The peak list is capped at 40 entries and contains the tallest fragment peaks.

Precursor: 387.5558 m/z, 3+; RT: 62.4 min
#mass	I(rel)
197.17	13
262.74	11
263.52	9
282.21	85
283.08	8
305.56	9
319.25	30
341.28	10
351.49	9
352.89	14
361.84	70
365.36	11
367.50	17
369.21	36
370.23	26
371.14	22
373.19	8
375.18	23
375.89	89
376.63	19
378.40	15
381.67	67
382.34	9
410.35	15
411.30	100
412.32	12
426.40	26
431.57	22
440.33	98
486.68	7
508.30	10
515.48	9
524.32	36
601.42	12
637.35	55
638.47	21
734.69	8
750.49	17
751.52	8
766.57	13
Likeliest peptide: IR[+10.0083]IDELEPR[+10.0083] - very strong
Mods: a heavy SILAC label on R2 and a heavy SILAC label on R9
Precursor error: -0.7 ppm
Matched intensity: 62%
Bond coverage: 5 of 8
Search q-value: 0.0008
Organism: Mus musculus
Peak labels: b3++ at 197.17 | y4++ at 262.74 | y2+ at 282.21 | b5++ at 319.25 | a3+ at 365.36 | b6++ at 375.89 | prec-H2O+++ at 381.67 | y3+ at 411.30 | y3+ M+1 at 412.32 | b7++ at 440.33 | b4+ at 508.30 | y8-H2O++ at 515.48 | y4+ or y8++ at 524.32 | b5+ at 637.35 | b5+ M+1 at 638.47 | b6+ at 750.49 | b6+ M+1 at 751.52

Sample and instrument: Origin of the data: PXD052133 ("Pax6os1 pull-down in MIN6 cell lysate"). The sample analysed here came from Mus musculus. RNA pull-down to identify proteins binding the lncRNA Pax6os1 in the mouse insulinoma beta cell line MIN6. In vitro transcribed aptamer-tagged Pax6os1 or a control Slc16a1 3' UTR RNA was incubated with heavy or light SILAC-labelled MIN6 lysates respectively, and the eluates were mixed and analysed in two replicate sets. Sample conditions: strain: MIN6; material: cell lysate; treatment: RNA pull-down; bait: Pax6os1 (heavy) mixed with Slc16a1 3' UTR control (light). The proteins underwent trypsin digestion. Acquisition: CID on Orbitrap Fusion. Fragment masses are of low resolution, good to about 0.5 m/z.